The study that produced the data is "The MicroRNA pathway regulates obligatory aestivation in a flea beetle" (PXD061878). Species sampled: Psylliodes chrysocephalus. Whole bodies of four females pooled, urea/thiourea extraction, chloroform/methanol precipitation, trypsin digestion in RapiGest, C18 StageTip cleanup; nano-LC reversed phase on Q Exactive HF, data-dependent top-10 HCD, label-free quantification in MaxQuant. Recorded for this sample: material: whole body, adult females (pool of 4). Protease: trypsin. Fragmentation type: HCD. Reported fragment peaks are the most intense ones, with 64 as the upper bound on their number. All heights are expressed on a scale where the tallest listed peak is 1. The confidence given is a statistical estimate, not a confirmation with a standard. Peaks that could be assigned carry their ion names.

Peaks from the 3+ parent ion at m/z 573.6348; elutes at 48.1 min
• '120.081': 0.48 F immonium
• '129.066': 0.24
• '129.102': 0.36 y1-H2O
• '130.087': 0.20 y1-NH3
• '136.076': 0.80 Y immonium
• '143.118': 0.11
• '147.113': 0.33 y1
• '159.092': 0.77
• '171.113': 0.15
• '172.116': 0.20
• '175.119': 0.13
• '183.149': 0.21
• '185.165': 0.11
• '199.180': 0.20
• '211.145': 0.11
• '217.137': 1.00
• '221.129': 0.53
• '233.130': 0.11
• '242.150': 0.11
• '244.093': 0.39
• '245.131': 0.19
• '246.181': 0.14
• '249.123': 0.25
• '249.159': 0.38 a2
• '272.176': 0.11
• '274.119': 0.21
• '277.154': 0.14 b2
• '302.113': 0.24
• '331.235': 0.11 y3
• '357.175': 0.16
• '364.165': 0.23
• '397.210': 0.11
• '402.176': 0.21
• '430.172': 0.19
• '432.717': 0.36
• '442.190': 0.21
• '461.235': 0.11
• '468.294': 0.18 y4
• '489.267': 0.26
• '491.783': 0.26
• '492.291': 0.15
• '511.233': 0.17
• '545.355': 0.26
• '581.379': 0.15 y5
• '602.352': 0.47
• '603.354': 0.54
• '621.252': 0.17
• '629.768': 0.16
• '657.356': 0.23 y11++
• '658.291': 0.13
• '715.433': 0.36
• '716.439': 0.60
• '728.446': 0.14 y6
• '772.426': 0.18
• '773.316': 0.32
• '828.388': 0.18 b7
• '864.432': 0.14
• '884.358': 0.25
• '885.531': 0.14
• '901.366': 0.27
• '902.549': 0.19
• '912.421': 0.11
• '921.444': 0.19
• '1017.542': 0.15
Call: LYEHGVEYFLHAIK
Reliability: very high
Formula: C83H119N19O21
Error: -0.1 ppm
Explained intensity: 23%
Cleavages seen: 8 of 13
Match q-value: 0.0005
Order taken from the database: L1-Y2, H4-E7, A12-I13
Probable second peptide in the scan: GADWIINEVK (2+), giving 129.07 (b2); 244.09 (b3); 246.18 (y2); 430.17 (b4); 489.27 (y4); 602.35 (y5); 715.43 (y6)